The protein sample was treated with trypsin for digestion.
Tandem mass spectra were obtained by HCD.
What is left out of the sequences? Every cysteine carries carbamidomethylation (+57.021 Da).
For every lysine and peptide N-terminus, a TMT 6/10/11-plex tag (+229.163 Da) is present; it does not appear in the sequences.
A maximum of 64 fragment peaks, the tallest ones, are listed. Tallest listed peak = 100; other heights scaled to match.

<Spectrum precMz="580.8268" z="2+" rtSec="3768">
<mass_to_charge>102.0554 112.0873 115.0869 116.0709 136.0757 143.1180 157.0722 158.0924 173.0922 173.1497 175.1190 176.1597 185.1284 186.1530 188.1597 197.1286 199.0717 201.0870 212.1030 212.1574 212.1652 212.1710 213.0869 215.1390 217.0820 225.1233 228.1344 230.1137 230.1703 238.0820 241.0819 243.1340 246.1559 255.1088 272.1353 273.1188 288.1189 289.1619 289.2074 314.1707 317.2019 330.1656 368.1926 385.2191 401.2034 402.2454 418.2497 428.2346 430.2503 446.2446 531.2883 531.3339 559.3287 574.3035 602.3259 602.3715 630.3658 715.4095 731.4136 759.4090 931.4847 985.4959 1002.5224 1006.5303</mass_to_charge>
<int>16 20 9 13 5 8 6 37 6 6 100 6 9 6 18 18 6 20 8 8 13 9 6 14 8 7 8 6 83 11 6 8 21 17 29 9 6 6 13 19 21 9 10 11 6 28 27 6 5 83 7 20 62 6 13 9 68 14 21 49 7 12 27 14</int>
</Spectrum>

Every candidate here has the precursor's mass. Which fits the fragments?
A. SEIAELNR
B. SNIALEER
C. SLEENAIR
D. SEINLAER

A; SEIAELNR. Matched b and y ion counts: 11 for A, 2 for B, 4 for C and 6 for D.

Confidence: secure, 99%
Annotation: 102.0554: immonium E; 112.0873: immonium R-NH3; 158.0924: y(1)-NH3; 173.0922: internal AE-CO; 175.1190: y(1); 185.1284: internal IA; 201.0870: internal AE; 215.1390: internal EI-CO; 225.1233: internal EI-H2O; 228.1344: internal LN; 230.1703: whole tag; 243.1340: internal EI; 272.1353: y(2)-NH3; 289.1619: y(2); 289.2074: a(1); 314.1707: internal EIA; 317.2019: b(1); 385.2191: y(3)-NH3; 402.2454: y(3); 418.2497: a(2); 428.2346: b(2)-H2O; 446.2446: b(2); 531.2883: y(4); 531.3339: a(3); 559.3287: b(3); 602.3259: y(5); 602.3715: a(4); 630.3658: b(4); 715.4095: y(6); 731.4136: a(5); 759.4090: b(5)